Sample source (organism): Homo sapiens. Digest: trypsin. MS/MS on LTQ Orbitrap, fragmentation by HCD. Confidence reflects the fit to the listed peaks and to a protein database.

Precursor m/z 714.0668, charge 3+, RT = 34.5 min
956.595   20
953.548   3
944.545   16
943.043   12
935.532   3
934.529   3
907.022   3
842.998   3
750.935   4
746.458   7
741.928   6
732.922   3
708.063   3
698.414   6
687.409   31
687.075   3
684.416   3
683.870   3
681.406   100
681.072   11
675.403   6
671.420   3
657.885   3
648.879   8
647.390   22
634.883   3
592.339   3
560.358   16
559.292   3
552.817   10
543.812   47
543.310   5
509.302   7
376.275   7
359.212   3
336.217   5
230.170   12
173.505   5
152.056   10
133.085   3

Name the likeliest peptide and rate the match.
(tmt)-EAETK(tmt)S(ph)PLVSPSK(tmt) [0.99]

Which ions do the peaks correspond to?
y1 = 376.275, y3 = 560.358, y4 = 647.390, y5 = 746.458, y7 = 956.595, b1 = 359.212, b3 = 559.292, b5(2+) = 509.302, b6-98(2+) = 543.812, b7-98(2+) = 592.339, b8-98(2+) = 648.879, b9-98(2+) = 698.414, b10-98(2+) = 741.928, prec-98(3+) = 681.406, prec-18(3+) = 708.063, intact tag = 230.170

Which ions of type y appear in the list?
y1, y3, y4, y5 and y7.